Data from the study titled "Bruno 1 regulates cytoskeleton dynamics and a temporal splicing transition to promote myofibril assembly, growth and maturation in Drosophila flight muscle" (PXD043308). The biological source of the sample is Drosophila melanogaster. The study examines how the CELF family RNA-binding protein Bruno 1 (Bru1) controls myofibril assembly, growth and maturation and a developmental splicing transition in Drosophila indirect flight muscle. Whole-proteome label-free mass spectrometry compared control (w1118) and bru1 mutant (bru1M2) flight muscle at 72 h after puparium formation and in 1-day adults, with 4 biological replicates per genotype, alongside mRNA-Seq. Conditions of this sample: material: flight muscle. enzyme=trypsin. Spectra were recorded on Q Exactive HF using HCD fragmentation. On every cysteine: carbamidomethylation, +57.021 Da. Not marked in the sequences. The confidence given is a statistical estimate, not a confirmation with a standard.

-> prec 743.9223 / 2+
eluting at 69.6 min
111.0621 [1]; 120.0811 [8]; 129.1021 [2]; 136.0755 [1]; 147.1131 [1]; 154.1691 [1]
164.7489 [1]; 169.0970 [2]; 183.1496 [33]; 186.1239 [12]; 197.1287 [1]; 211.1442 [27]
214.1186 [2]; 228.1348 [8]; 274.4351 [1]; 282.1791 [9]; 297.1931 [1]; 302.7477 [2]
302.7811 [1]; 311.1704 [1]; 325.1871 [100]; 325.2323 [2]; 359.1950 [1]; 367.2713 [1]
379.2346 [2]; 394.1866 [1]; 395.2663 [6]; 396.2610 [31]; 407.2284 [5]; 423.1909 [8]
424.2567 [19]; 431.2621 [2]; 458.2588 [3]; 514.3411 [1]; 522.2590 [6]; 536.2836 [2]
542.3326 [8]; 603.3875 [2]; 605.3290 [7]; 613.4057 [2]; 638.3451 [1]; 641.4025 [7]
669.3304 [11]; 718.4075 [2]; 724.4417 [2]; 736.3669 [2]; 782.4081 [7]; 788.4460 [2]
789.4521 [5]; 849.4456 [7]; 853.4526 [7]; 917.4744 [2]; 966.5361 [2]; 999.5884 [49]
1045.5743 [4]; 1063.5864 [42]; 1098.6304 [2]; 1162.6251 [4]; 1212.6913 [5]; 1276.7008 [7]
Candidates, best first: {"PLNVPIAIFVM[Oxidation]EK": "secure"}
PTMs: oxidation on M11; Error: +2.4 ppm; Bond coverage: 10 of 12; Source protein: Protein Obscurin (Obsc, A8DYP0); Residues: 3962-3974; Protein's organism: Drosophila melanogaster; Order taken from the database: P1-L2, M11-E12
Annotated peaks:
325.1871 → b3
999.5884 → y9-CH4SO
1063.5864 → y9
183.1496 → a2
396.2610 → a4
211.1442 → b2
424.2567 → b4
186.1239 → int. NV-CO
669.3304 → y5
282.1791 → int. PIA
228.1348 → int. LN
542.3326 → int. PIAIF
120.0811 → imm(F)
423.1909 → y3
853.4526 → y7
782.4081 → y6
641.4025 → int. PIAIFV
605.3290 → y5-CH4SO
1276.7008 → y11
395.2663 → int. PIAI
522.2590 → y4
789.4521 → y7-CH4SO
407.2284 → b4-NH3
1045.5743 → y9-H2O
458.2588 → y4-CH4SO
129.1021 → y1-H2O
214.1186 → int. NV
966.5361 → y8
197.1287 → int. VP
297.1931 → a3
359.1950 → y3-CH4SO
311.1704 → int. NVP
147.1131 → y1